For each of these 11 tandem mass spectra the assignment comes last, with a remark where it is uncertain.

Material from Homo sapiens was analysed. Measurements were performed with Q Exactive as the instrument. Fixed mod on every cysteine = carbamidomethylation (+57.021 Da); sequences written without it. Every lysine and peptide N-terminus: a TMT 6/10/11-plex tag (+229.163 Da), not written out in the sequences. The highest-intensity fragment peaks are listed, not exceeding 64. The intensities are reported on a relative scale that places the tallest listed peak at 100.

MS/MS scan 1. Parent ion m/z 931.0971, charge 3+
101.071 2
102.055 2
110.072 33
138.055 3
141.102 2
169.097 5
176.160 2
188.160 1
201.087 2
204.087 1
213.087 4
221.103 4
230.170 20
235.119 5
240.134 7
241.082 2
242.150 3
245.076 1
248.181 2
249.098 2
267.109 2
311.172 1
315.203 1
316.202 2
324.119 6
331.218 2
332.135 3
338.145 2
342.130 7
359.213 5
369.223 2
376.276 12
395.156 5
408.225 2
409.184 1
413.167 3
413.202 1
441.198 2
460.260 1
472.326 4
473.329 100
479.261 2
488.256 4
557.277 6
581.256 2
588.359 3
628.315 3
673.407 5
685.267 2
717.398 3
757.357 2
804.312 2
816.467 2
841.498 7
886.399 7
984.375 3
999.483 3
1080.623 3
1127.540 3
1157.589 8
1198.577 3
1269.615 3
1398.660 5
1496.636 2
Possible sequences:
* EES[+79.9663]AEELQAAEHPDEVEDPK via the M+1 peak: 99%
Calculated mass: 2789.2686 Da; Source protein: Small acidic protein (SMAP, O00193); Protein positions: 145-164; Protein's organism: Homo sapiens; Order taken from the database: S3-E6, L7-E11, P13-E15
Ions assigned:
101.071 2 imm Q
102.055 2 imm E
110.072 33 imm H
138.055 3 ?
141.102 2 ?
169.097 5 ?
176.160 2 ?
188.160 1 ?
201.087 2 internal-AE
204.087 1 ?
213.087 4 internal-PD
221.103 4 ?
230.170 20 whole tag
235.119 5 internal-HP
240.134 7 ?
241.082 2 ?
242.150 3 internal-LQ
245.076 1 internal-DE
248.181 2 ?
249.098 2 internal-EH-18
267.109 2 internal-EH
311.172 1 ?
315.203 1 ?
316.202 2 ?
324.119 6 internal-PDE-18
331.218 2 a1
332.135 3 ?
338.145 2 internal-AEH
342.130 7 internal-PDE
359.213 5 b1
369.223 2 ?
376.276 12 y1
395.156 5 ?
408.225 2 ?
409.184 1 internal-AAEH
413.167 3 ?
413.202 1 ?
441.198 2 internal-PDEV
460.260 1 a2
472.326 4 ?
473.329 100 y2
479.261 2 ?
488.256 4 b2
557.277 6 b3-98
581.256 2 ?
588.359 3 y3
628.315 3 b4-98
673.407 5 ?
685.267 2 internal-PDEVED
717.398 3 y4
757.357 2 b5-98
804.312 2 ?
816.467 2 y5
841.498 7 ?
886.399 7 b6-98
984.375 3 b6
999.483 3 b7-98
1080.623 3 ?
1127.540 3 b8-98
1157.589 8 y8
1198.577 3 b9-98
1269.615 3 b10-98
1398.660 5 b11-98
1496.636 2 b11

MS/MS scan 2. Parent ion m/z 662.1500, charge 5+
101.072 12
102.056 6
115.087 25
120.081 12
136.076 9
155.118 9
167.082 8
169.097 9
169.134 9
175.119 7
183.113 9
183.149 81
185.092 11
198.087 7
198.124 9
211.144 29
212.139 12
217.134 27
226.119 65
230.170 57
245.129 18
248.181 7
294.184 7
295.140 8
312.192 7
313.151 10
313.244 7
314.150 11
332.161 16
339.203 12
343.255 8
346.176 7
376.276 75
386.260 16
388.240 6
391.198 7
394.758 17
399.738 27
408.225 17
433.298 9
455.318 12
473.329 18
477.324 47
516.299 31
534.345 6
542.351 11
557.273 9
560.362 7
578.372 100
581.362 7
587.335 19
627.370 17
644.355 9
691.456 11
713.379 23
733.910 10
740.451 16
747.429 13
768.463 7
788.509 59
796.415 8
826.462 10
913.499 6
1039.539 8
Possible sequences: no confident match

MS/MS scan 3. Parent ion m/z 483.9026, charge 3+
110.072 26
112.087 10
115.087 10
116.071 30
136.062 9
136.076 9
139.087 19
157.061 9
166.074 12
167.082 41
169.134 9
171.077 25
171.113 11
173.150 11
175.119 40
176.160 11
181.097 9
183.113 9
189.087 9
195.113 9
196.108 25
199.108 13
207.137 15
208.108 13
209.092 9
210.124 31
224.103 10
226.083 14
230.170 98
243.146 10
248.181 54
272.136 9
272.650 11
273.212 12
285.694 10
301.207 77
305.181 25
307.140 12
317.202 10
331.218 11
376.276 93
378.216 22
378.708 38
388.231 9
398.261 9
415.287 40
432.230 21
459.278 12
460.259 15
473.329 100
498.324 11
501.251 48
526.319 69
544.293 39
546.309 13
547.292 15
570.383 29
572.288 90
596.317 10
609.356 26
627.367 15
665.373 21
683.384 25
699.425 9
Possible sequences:
* SDS[+79.9663]APPTPVNR: 98%
Calculated mass: 1448.6864 Da; Source protein: Ral GTPase-activating protein subunit beta (RALGAPB, Q86X10); Protein positions: 357-367; Protein's organism: Homo sapiens; Order taken from the database: S3-P5, P6-T7, V9-N10
Ions assigned:
110.072 26 ?
112.087 10 imm R-17
115.087 10 ?
116.071 30 ?
136.062 9 ?
136.076 9 ?
139.087 19 ?
157.061 9 ?
166.074 12 ?
167.082 41 ?
169.134 9 ?
171.077 25 ?
171.113 11 ?
173.150 11 ?
175.119 40 y1
176.160 11 ?
181.097 9 ?
183.113 9 ?
189.087 9 ?
195.113 9 ?
196.108 25 ?
199.108 13 ?
207.137 15 ?
208.108 13 ?
209.092 9 ?
210.124 31 ?
224.103 10 ?
226.083 14 ?
230.170 98 whole tag
243.146 10 y4(2+)
248.181 54 ?
272.136 9 y2-17
272.650 11 ?
273.212 12 ?
285.694 10 ?
301.207 77 ?
305.181 25 ?
307.140 12 ?
317.202 10 b1
331.218 11 ?
376.276 93 ?
378.216 22 ?
378.708 38 ?
388.231 9 y3
398.261 9 ?
415.287 40 ?
432.230 21 b2
459.278 12 ?
460.259 15 ?
473.329 100 ?
498.324 11 ?
501.251 48 b3-98
526.319 69 ?
544.293 39 ?
546.309 13 ?
547.292 15 ?
570.383 29 ?
572.288 90 b4-98
596.317 10 ?
609.356 26 ?
627.367 15 ?
665.373 21 y6-18
683.384 25 y6
699.425 9 ?

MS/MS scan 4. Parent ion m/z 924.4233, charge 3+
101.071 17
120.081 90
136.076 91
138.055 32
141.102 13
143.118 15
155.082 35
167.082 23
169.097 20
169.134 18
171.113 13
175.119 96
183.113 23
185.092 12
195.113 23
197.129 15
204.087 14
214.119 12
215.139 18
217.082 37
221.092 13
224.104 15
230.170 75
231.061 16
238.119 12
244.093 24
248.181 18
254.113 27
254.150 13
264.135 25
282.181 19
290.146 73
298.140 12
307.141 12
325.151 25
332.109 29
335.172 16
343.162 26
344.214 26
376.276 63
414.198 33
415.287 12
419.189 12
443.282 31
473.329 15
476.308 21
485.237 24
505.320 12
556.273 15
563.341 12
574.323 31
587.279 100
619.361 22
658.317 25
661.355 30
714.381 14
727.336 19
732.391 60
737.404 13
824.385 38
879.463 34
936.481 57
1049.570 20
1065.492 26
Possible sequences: not identified

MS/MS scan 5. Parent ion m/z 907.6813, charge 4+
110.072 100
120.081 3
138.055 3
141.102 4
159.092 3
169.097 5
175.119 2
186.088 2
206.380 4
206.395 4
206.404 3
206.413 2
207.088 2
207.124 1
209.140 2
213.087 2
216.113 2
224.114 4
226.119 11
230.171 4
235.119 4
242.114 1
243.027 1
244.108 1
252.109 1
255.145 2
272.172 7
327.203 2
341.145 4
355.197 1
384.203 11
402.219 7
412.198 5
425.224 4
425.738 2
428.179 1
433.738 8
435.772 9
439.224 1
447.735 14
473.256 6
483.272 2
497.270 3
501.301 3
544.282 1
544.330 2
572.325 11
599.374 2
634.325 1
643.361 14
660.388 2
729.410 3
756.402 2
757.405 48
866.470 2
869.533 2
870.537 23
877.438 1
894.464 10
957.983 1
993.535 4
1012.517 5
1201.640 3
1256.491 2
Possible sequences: unassigned

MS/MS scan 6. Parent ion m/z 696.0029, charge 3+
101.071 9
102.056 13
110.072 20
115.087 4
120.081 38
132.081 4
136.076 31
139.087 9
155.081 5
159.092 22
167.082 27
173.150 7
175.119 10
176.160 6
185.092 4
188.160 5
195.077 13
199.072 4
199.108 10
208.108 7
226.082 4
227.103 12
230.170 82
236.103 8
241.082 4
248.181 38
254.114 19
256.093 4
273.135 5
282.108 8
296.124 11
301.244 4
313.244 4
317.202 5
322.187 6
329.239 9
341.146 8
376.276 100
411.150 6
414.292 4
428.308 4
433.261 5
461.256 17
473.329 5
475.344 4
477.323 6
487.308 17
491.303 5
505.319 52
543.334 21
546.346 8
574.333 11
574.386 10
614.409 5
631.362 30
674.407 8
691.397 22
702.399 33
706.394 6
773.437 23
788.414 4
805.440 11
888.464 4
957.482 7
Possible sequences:
* SGSIGAADS[+79.9663]PENWEK: 99%
Calculated mass: 2084.9822 Da; Source protein: Abasic site processing protein HMCES (HMCES, Q96FZ2); Protein positions: 152-166; Protein's organism: Homo sapiens; Order taken from the database: G2-S3, I4-G5, S9-E11
Ions assigned:
101.071 9 ?
102.056 13 imm E
110.072 20 ?
115.087 4 ?
120.081 38 ?
132.081 4 ?
136.076 31 ?
139.087 9 ?
155.081 5 ?
159.092 22 imm W
167.082 27 ?
173.150 7 ?
175.119 10 ?
176.160 6 ?
185.092 4 ?
188.160 5 ?
195.077 13 ?
199.072 4 ?
199.108 10 internal-PE-28
208.108 7 ?
226.082 4 ?
227.103 12 internal-PE
230.170 82 whole tag
236.103 8 ?
241.082 4 ?
248.181 38 ?
254.114 19 ?
256.093 4 ?
273.135 5 ?
282.108 8 ?
296.124 11 ?
301.244 4 ?
313.244 4 ?
317.202 5 b1
322.187 6 ?
329.239 9 ?
341.146 8 internal-PEN
376.276 100 y1
411.150 6 ?
414.292 4 ?
428.308 4 ?
433.261 5 a3
461.256 17 b3
473.329 5 ?
475.344 4 ?
477.323 6 ?
487.308 17 y2-18
491.303 5 ?
505.319 52 y2
543.334 21 ?
546.346 8 ?
574.333 11 ?
574.386 10 ?
614.409 5 ?
631.362 30 b5
674.407 8 a6
691.397 22 y3
702.399 33 b6
706.394 6 ?
773.437 23 b7
788.414 4 y4-17
805.440 11 y4
888.464 4 b8
957.482 7 b9-98

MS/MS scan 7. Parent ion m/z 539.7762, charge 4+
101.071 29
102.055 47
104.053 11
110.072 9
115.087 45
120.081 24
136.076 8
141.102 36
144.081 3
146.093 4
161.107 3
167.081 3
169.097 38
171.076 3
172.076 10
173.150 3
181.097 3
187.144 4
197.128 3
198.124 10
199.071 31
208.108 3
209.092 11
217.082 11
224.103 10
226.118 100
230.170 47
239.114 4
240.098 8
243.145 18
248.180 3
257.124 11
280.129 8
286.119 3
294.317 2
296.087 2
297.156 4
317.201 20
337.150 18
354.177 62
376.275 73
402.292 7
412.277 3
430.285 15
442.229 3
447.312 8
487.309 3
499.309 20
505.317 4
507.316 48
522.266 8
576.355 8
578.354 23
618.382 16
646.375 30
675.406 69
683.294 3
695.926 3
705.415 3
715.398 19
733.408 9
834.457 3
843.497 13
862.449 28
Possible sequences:
* SLS[+79.9663]FSEPQQPAPAMK: 80%
* SLSFS[+79.9663]EPQQPAPAMK: 15%
The doubt is over which residue is modified.
Source protein: Zinc finger protein 395 (ZNF395, Q9H8N7); Protein positions: 447-461; Protein's organism: Homo sapiens
Ions assigned for the first candidate:
101.071 29 imm Q
102.055 47 imm E
104.053 11 imm M
110.072 9 ?
115.087 45 ?
120.081 24 imm F
136.076 8 ?
141.102 36 ?
144.081 3 ?
146.093 4 ?
161.107 3 ?
167.081 3 ?
169.097 38 ?
171.076 3 ?
172.076 10 ?
173.150 3 ?
181.097 3 ?
187.144 4 ?
197.128 3 ?
198.124 10 ?
199.071 31 ?
208.108 3 ?
209.092 11 ?
217.082 11 ?
224.103 10 ?
226.118 100 ?
230.170 47 whole tag
239.114 4 ?
240.098 8 ?
243.145 18 ?
248.180 3 ?
257.124 11 ?
280.129 8 ?
286.119 3 ?
294.317 2 ?
296.087 2 ?
297.156 4 internal-QPA
317.201 20 b1
337.150 18 ?
354.177 62 internal-PQQ
376.275 73 y1
402.292 7 a2
412.277 3 b2-18
430.285 15 b2
442.229 3 ?
447.312 8 ?
487.309 3 ?
499.309 20 b3-98
505.317 4 ?
507.316 48 y2
522.266 8 internal-PQQPA
576.355 8 ?
578.354 23 y3
618.382 16 ?
646.375 30 b4-98
675.406 69 y4
683.294 3 ?
695.926 3 ?
705.415 3 ?
715.398 19 ?
733.408 9 b5-98
834.457 3 ?
843.497 13 y6
862.449 28 b6-98

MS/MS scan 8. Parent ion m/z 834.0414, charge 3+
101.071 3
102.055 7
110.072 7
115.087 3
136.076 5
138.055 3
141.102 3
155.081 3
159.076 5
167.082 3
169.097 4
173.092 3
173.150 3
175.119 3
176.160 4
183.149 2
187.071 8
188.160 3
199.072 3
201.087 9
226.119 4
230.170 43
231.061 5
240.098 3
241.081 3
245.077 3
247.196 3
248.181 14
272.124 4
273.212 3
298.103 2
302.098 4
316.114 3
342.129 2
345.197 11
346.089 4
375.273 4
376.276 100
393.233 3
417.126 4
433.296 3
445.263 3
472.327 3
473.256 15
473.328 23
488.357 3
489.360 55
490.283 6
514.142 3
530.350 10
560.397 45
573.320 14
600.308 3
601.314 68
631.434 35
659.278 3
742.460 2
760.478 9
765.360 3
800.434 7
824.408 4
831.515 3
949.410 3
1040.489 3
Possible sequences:
* DQQPS[+79.9663]GSEGEDDDAEAALK: 60%
* DQQPSGS[+79.9663]EGEDDDAEAALK: 35%
The doubt is over which residue is modified.
Source protein: THUMP domain-containing protein 1 (THUMPD1, Q9NXG2); Protein positions: 82-100; Protein's organism: Homo sapiens
Ions assigned for the first candidate:
101.071 3 imm Q
102.055 7 imm E
110.072 7 ?
115.087 3 ?
136.076 5 ?
138.055 3 ?
141.102 3 ?
155.081 3 ?
159.076 5 internal-EG-28
167.082 3 ?
169.097 4 ?
173.092 3 internal-AE-28
173.150 3 ?
175.119 3 ?
176.160 4 ?
183.149 2 ?
187.071 8 internal-EG
188.160 3 ?
199.072 3 ?
201.087 9 internal-AE
226.119 4 internal-QP
230.170 43 whole tag
231.061 5 internal-DD
240.098 3 ?
241.081 3 ?
245.077 3 internal-ED
247.196 3 ?
248.181 14 ?
272.124 4 internal-AEA
273.212 3 ?
298.103 2 internal-EGE-18
302.098 4 internal-GED
316.114 3 internal-EGE
342.129 2 ?
345.197 11 b1
346.089 4 internal-DDD
375.273 4 ?
376.276 100 y1
393.233 3 ?
417.126 4 internal-GEDD
433.296 3 ?
445.263 3 a2
472.327 3 ?
473.256 15 b2
473.328 23 ?
488.357 3 ?
489.360 55 y2
490.283 6 ?
514.142 3 ?
530.350 10 ?
560.397 45 y3
573.320 14 a3
600.308 3 ?
601.314 68 b3
631.434 35 y4
659.278 3 ?
742.460 2 y5-18
760.478 9 y5
765.360 3 ?
800.434 7 ?
824.408 4 b6-98
831.515 3 y6
949.410 3 ?
1040.489 3 b8-98

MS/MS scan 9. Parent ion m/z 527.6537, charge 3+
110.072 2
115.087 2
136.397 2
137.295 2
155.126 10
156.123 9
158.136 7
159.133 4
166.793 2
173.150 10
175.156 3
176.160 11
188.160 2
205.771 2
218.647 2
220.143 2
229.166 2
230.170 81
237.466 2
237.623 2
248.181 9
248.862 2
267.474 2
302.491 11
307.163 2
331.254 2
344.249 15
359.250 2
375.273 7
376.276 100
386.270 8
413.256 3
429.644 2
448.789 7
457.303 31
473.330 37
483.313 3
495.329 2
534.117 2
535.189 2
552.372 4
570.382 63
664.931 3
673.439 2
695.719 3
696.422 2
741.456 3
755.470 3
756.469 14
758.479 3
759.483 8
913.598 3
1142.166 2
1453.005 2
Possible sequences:
* RSKT[+79.9663]PPK: 80%
* RS[+79.9663]KTPPK: 20%
The doubt is over which residue is modified.
Source protein: Serine/arginine-rich splicing factor 11 (SRSF11, Q05519); Protein positions: 322-328; Protein's organism: Homo sapiens
Ions assigned for the first candidate:
110.072 2 ?
115.087 2 ?
136.397 2 ?
137.295 2 ?
155.126 10 ?
156.123 9 ?
158.136 7 ?
159.133 4 ?
166.793 2 ?
173.150 10 ?
175.156 3 ?
176.160 11 ?
188.160 2 ?
205.771 2 ?
218.647 2 ?
220.143 2 ?
229.166 2 ?
230.170 81 whole tag
237.466 2 ?
237.623 2 ?
248.181 9 ?
248.862 2 ?
267.474 2 ?
302.491 11 ?
307.163 2 ?
331.254 2 ?
344.249 15 ?
359.250 2 y1-17
375.273 7 ?
376.276 100 y1
386.270 8 b1
413.256 3 ?
429.644 2 ?
448.789 7 ?
457.303 31 b4-98(2+)
473.330 37 y2
483.313 3 ?
495.329 2 ?
534.117 2 ?
535.189 2 ?
552.372 4 y3-18
570.382 63 y3
664.931 3 ?
673.439 2 ?
695.719 3 ?
696.422 2 ?
741.456 3 ?
755.470 3 ?
756.469 14 ?
758.479 3 ?
759.483 8 ?
913.598 3 b4-98
1142.166 2 ?
1453.005 2 ?

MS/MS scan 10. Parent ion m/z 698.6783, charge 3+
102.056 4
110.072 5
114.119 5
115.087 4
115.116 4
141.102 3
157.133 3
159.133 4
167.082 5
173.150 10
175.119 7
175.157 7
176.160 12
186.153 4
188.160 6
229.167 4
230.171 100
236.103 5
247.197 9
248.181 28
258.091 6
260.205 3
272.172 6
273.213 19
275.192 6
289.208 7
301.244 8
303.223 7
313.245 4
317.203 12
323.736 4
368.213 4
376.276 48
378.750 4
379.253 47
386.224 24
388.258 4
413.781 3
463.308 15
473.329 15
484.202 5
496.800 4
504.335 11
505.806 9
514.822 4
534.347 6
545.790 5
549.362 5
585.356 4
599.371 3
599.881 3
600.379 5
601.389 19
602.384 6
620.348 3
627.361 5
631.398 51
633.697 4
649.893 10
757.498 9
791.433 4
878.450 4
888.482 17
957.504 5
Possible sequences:
* SKT[+79.9663]PSS[+79.9663]PCPASK: 85%
* SKT[+79.9663]PS[+79.9663]SPCPASK: 5%
* SKTPS[+79.9663]S[+79.9663]PCPASK: 5%
The doubt is over which residue is modified.
Calculated mass: 2093.0238 Da; Source protein: Inner centromere protein (INCENP, Q9NQS7); Protein positions: 476-487; Protein's organism: Homo sapiens; Order taken from the database: K2-S6
Ions assigned for the first candidate:
102.056 4 ?
110.072 5 ?
114.119 5 ?
115.087 4 ?
115.116 4 ?
141.102 3 ?
157.133 3 ?
159.133 4 ?
167.082 5 ?
173.150 10 ?
175.119 7 ?
175.157 7 ?
176.160 12 ?
186.153 4 ?
188.160 6 ?
229.167 4 ?
230.171 100 whole tag
236.103 5 ?
247.197 9 ?
248.181 28 ?
258.091 6 ?
260.205 3 ?
272.172 6 ?
273.213 19 ?
275.192 6 ?
289.208 7 a1
301.244 8 ?
303.223 7 ?
313.245 4 ?
317.203 12 b1
323.736 4 ?
368.213 4 ?
376.276 48 y1
378.750 4 ?
379.253 47 b3-98(2+)
386.224 24 ?
388.258 4 ?
413.781 3 ?
463.308 15 y2
473.329 15 ?
484.202 5 ?
496.800 4 ?
504.335 11 ?
505.806 9 ?
514.822 4 ?
534.347 6 y3
545.790 5 ?
549.362 5 ?
585.356 4 ?
599.371 3 ?
599.881 3 ?
600.379 5 ?
601.389 19 ?
602.384 6 ?
620.348 3 ?
627.361 5 ?
631.398 51 y4
633.697 4 ?
649.893 10 ?
757.498 9 b3-98
791.433 4 y5
878.450 4 ?
888.482 17 y6
957.504 5 y7-98

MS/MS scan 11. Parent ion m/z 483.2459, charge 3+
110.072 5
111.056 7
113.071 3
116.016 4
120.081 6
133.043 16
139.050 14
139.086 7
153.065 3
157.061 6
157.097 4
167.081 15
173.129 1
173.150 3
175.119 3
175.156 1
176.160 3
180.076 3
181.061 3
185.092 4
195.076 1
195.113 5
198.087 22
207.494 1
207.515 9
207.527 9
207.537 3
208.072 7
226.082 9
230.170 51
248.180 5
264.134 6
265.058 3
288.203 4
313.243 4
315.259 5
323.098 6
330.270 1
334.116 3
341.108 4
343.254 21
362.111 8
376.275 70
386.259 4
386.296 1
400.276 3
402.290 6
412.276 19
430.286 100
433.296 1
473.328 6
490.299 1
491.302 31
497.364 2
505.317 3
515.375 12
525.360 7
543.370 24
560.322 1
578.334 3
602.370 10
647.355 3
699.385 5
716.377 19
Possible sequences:
* ISICS[+79.9663]SDK: 80%
* ISICSS[+79.9663]DK: 15%
The doubt is over which residue is modified.
Source protein: Histone deacetylase 1 (HDAC1, Q13547); Protein positions: 405-412; Protein's organism: Homo sapiens
Ions assigned for the first candidate:
110.072 5 ?
111.056 7 ?
113.071 3 ?
116.016 4 ?
120.081 6 ?
133.043 16 imm C(cam)
139.050 14 ?
139.086 7 ?
153.065 3 ?
157.061 6 ?
157.097 4 ?
167.081 15 ?
173.129 1 ?
173.150 3 ?
175.119 3 ?
175.156 1 ?
176.160 3 ?
180.076 3 ?
181.061 3 ?
185.092 4 ?
195.076 1 ?
195.113 5 ?
198.087 22 ?
207.494 1 ?
207.515 9 ?
207.527 9 ?
207.537 3 ?
208.072 7 ?
226.082 9 ?
230.170 51 whole tag
248.180 5 ?
264.134 6 ?
265.058 3 ?
288.203 4 ?
313.243 4 ?
315.259 5 a1
323.098 6 ?
330.270 1 ?
334.116 3 ?
341.108 4 ?
343.254 21 b1
362.111 8 ?
376.275 70 y1
386.259 4 ?
386.296 1 ?
400.276 3 ?
402.290 6 a2
412.276 19 b2-18
430.286 100 b2
433.296 1 ?
473.328 6 ?
490.299 1 ?
491.302 31 y2
497.364 2 ?
505.317 3 ?
515.375 12 a3
525.360 7 b3-18
543.370 24 b3
560.322 1 y3-18
578.334 3 y3
602.370 10 ?
647.355 3 y4-98
699.385 5 ?
716.377 19 ?